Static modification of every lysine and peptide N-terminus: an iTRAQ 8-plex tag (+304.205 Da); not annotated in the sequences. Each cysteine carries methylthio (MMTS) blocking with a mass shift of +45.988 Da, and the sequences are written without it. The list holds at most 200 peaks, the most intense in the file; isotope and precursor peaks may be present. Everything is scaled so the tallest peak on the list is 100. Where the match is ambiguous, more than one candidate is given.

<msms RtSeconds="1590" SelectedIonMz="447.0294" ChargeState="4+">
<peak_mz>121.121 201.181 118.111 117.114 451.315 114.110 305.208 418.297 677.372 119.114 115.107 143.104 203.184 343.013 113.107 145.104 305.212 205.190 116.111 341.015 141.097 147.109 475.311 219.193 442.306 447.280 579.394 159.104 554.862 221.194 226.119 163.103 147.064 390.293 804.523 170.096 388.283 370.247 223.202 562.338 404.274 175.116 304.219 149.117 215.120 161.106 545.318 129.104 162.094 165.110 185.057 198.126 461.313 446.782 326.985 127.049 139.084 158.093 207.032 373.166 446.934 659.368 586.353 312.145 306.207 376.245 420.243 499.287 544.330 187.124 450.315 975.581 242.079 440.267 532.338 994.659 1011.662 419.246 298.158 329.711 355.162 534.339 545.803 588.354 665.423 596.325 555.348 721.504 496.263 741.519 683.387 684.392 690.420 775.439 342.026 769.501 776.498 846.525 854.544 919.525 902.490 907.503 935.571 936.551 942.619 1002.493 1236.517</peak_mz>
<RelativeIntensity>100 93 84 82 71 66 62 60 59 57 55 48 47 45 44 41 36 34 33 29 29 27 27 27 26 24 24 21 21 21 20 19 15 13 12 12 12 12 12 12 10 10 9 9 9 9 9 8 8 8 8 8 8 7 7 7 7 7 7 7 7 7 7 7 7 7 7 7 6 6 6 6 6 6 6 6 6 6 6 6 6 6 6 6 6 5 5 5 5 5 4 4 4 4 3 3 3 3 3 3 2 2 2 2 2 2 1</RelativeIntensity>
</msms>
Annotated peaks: y1+ +K 451.315; y2++ +K 442.306; y3+ +Q 1011.662; y4++ +P 554.862; y4+++ 370.247; y7++ +GSD 684.392; b1+ +L 418.297; b2+ +G 475.311; b3+ +S 562.338; b4+ +D 677.372; b6+ +PQ 902.490; y3-NH3+ 994.659; b3-H2O+ 544.330; b4-H2O+ 659.368; a1+ 390.293; whole tag 305.212; reporter ion 113.107; reporter ion 114.110; reporter ion 115.107; reporter ion 116.111; reporter ion 117.114; reporter ion 118.111; reporter ion 119.114; reporter ion 121.121
Sequences that fit: {"LGSDPQKK": "near certain"}
Calculated monoisotopic mass: 1784.0924 Da
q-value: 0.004
Protein match: Cytosolic non-specific dipeptidase (CNDP2, Q96KP4)
Protein positions: 85-92
Measured neutral mass: 1784.088 Da
Order not shown by the fragments: none

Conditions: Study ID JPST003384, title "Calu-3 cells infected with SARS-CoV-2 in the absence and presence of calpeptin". The analysed material came from Homo sapiens. Digestion was done with trypsin. For these measurements the instrument was TripleTOF 5600.